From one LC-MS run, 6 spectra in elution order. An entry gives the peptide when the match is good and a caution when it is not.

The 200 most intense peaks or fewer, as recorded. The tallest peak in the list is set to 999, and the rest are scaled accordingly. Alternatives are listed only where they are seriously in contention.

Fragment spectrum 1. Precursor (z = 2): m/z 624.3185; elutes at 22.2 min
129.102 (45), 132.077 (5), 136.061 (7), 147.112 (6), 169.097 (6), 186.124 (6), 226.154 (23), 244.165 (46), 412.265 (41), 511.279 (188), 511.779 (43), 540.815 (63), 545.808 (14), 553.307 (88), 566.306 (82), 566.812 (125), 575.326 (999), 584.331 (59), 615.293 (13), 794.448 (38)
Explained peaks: -
Best hit: unknown

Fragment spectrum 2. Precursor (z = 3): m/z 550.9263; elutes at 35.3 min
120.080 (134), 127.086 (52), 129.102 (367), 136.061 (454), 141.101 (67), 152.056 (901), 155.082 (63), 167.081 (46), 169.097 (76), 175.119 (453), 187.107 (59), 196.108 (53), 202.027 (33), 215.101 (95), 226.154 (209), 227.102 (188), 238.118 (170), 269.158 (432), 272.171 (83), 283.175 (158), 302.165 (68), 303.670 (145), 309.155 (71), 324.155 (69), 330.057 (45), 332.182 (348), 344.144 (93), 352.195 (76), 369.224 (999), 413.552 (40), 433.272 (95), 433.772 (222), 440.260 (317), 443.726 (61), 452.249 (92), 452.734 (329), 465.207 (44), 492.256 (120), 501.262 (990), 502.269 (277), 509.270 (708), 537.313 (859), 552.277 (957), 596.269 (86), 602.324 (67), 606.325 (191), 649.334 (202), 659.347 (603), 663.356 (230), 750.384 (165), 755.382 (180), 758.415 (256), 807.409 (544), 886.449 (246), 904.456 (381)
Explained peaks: -
Best hit: no peptide assigned

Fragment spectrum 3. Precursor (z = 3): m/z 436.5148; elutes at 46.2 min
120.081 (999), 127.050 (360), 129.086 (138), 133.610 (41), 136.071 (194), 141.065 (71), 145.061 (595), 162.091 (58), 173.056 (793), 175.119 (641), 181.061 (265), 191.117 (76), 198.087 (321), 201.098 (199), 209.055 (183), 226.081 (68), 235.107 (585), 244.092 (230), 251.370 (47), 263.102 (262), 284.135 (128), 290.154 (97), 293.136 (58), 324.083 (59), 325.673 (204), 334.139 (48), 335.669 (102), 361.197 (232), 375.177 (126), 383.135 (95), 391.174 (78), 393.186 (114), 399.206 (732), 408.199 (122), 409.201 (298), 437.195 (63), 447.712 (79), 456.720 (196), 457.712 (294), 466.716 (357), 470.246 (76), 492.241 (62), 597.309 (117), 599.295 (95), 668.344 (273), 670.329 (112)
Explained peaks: -
Best hit: no reliable match

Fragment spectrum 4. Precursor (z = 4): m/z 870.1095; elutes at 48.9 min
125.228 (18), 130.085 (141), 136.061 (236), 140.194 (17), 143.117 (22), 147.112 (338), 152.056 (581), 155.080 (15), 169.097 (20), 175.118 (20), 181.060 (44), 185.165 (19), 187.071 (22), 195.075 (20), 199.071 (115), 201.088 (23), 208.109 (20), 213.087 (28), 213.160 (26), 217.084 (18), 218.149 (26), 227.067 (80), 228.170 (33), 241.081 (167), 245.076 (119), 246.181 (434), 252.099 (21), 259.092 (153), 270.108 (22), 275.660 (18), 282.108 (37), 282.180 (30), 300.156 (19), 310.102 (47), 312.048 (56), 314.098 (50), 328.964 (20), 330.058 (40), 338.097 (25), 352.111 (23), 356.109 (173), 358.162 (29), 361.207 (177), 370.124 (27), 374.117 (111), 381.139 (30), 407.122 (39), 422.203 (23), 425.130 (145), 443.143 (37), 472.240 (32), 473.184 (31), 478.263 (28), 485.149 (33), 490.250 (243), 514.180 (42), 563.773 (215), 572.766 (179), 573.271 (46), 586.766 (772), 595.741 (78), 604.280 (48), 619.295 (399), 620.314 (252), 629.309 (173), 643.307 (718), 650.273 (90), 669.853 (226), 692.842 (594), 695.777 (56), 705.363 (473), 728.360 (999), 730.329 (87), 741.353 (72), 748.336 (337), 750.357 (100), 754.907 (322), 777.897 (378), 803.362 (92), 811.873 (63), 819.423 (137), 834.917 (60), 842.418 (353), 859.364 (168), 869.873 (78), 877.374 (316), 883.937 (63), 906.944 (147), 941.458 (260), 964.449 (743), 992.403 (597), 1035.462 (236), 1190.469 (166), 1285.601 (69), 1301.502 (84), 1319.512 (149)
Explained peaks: -
Best hit: no reliable match

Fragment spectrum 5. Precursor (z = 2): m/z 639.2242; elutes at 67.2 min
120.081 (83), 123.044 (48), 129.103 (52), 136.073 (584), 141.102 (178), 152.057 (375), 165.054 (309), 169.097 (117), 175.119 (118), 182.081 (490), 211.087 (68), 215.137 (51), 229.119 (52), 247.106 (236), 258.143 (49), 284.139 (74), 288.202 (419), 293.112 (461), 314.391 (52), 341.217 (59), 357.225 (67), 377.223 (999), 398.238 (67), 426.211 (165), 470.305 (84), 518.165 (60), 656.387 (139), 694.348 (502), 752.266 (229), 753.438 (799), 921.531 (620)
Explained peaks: -
Best hit: not identified

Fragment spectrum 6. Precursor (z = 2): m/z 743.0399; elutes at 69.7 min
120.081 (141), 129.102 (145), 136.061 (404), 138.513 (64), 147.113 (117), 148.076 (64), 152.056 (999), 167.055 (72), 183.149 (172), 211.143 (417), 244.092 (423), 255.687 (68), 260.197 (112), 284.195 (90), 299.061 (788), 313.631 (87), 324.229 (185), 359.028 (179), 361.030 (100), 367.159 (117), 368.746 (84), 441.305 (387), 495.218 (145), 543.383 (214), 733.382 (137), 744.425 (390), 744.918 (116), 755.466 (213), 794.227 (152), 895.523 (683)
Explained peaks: -
Best hit: no confident match

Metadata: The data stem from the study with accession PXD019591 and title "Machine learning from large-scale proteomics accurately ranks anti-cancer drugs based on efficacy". This one is from Homo sapiens. Conditions of this sample: material: cancer cell line. Digestion protease: trypsin. Tandem mass spectra were obtained on Q Exactive Plus.